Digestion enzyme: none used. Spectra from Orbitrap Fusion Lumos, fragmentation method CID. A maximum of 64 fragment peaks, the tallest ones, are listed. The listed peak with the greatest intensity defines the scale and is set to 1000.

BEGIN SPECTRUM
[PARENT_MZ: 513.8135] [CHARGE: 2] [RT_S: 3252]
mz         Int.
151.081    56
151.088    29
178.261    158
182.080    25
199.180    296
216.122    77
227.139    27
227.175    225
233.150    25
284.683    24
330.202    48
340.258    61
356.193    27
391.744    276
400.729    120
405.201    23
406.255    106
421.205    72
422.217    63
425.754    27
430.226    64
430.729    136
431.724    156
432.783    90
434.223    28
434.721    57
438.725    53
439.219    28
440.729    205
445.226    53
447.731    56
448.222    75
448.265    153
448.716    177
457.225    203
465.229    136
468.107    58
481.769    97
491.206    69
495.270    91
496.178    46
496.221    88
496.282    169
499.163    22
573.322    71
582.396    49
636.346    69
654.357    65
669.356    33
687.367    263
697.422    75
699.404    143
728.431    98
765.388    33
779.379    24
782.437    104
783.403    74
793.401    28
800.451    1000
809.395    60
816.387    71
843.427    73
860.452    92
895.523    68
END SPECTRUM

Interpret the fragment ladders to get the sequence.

The neutral mass of the precursor (m/z 513.8135, 2+) is 1025.612 Da.

y ions: C-terminus first, starting mass water plus a proton (19.018):
y2 233.150: +214.132 = a gap consistent with L/I + T
y3 330.202: +97.052 = P
y4 445.226: +115.024 = D
y5 573.322: +128.096 = K
y6 687.367: +114.045 = N
y7 800.451: +113.084 = L/I
Subtracting the last y ion from MH+: 226.17 = perhaps L/I + L/I

b ladder, starting at 1.007 for a proton, read from the N-terminus:
b2 227.175: +226.168 = perhaps L/I + L/I
b3 340.258: +113.083 = L/I
b5 582.396: +242.138 = a gap consistent with E + L/I, or K + N
b6 697.422: +115.026 = D
b8 895.523: +198.101 = a gap consistent with P + T
Interval from the last b ion to the full peptide (MH+ less H2O): 113.09 = L/I

The complement of y 233.150 lies 101.05 from b 895.523: T

These steps get as far as {226.168}LNKDPTL, leaving the gaps open. I and L are not distinguished.

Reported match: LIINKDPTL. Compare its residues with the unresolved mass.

The gap of 226.168 is LI, calculated 226.168.
Whole peptide: calculated 1025.612 Da, measured 1025.612.

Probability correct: 0.99
Identified fragments: 199.18 is a2, 227.18 is b2, 233.15 is y2, 330.20 is y3, 340.26 is b3, 400.73 is y7 2+, 445.23 is y4, 448.27 is b8 2+, 573.32 is y5, 582.40 is b5, 669.36 is y6-H2O, 687.37 is y6, 697.42 is b6, 782.44 is y7-H2O, 800.45 is y7, 895.52 is b8